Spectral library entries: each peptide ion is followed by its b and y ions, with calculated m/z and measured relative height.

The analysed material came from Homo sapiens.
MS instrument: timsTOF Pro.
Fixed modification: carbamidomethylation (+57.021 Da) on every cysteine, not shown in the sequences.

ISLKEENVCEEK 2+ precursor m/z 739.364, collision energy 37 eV
442.302:44 "b4"
565.229:53 "y4"
571.345:30 "b5"
700.388:40 "b6"
778.340:72 "y6"
814.430:47 "b7"
907.383:100 "y7"
1036.425:42 "y8"
1164.520:44 "y9"
1331.615:18 "b11"
1364.636:42 "y11"

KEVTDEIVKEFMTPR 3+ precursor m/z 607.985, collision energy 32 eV
258.145:100 "b2"
357.213:78 "b3"
373.219:44 "y3"
458.261:32 "b4"
504.260:85 "y4"
504.271:27 "y8^2+"
573.288:65 "b5"
586.314:42 "b10^2+"
625.334:25 "y10^2+"
651.328:56 "y5"
682.848:65 "y11^2+"
702.330:46 "b6"
733.371:58 "y12^2+"
780.371:58 "y6"
782.906:48 "y13^2+"
815.415:51 "b7"
847.427:25 "y14^2+"
908.466:60 "y7"
914.483:11 "b8"
1007.534:58 "y8"
1120.618:12 "y9"

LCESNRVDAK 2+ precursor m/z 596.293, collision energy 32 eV
274.122:96 "b2"
333.177:100 "y3"
490.197:31 "b4"
702.389:33 "y6"
760.341:85 "b6"
789.421:32 "y7"
859.409:76 "b7"
918.464:61 "y8"
974.436:53 "b8"
1045.473:33 "b9"
1078.495:71 "y9"

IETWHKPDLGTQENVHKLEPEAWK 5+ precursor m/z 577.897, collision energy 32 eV
243.134:36 "b2"
333.192:45 "y2"
344.182:62 "b3"
380.187:52 "y6^2+"
404.229:68 "y3"
500.777:36 "y8^2+"
504.251:27 "b8^2+"
533.272:56 "y4"
560.793:48 "b9^2+"
569.306:35 "y9^2+"
589.304:50 "b10^2+"
618.840:35 "y10^2+"
630.325:100 "y5"
667.320:42 "b5"
675.862:77 "y11^2+"
740.383:44 "y12^2+"
759.367:26 "y6"
768.378:42 "b13^2+"
795.415:19 "b6"
804.412:51 "y13^2+"
825.400:31 "b14^2+"
854.936:40 "y14^2+"
872.451:38 "y7"
874.934:17 "b15^2+"
883.447:8 "y15^2+"
939.989:46 "y16^2+"
943.463:88 "b16^2+"
997.503:8 "y17^2+"
1000.546:19 "y8"
1007.495:27 "b8"
1278.648:39 "b11"

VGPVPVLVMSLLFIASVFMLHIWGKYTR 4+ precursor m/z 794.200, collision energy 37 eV
254.150:39 "b3"
353.218:77 "b4"
439.230:30 "y3"
450.271:44 "b5"
462.259:41 "y7^2+"
530.788:59 "y8^2+"
549.340:27 "b6"
567.325:29 "y4"
587.330:100 "y9^2+"
624.346:53 "y5"
652.850:21 "y10^2+"
662.424:45 "b7"
726.384:39 "y11^2+"
761.492:20 "b8"
775.919:44 "y12^2+"
810.426:56 "y6"
819.435:56 "y13^2+"
854.953:83 "y14^2+"
892.532:27 "b9"
911.495:74 "y15^2+"
923.510:11 "y7"
979.565:22 "b10"
985.029:98 "y16^2+"
1041.572:37 "y17^2+"
1060.569:25 "y8"
1092.649:21 "b11"
1098.114:22 "y18^2+"
1141.630:29 "y19^2+"
1205.733:50 "b12"
1207.150:21 "y20^2+"
1304.693:11 "y10"
1352.801:31 "b13"

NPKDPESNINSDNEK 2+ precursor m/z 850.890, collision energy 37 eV
340.198:39 "b3"
390.198:35 "y3"
455.225:100 "b4"
505.225:34 "y4"
592.257:17 "y5"
681.320:8 "b6"
706.300:57 "y6"
768.352:8 "b7"
819.384:40 "y7"
882.395:40 "b8"
933.427:39 "y8"
995.479:8 "b9"
1020.459:25 "y9"
1109.522:8 "b10"
1149.502:44 "y10"
1246.555:34 "y11"
1361.582:16 "y12"

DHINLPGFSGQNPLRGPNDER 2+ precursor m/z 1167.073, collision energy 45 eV
253.093:31 "b2"
304.162:35 "y2"
480.220:25 "b4"
630.284:16 "y5"
687.306:32 "y6"
1166.559:20 "b11"
1167.587:100 "y10"

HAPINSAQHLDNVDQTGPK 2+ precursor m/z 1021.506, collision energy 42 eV
301.187:42 "y3"
530.293:73 "y5"
533.283:78 "b5"
620.315:100 "b6"
645.320:14 "y6"
691.352:45 "b7"
819.411:38 "b8"
858.432:14 "y8"
973.458:30 "y9"
1184.581:84 "b11"
1422.697:16 "y13"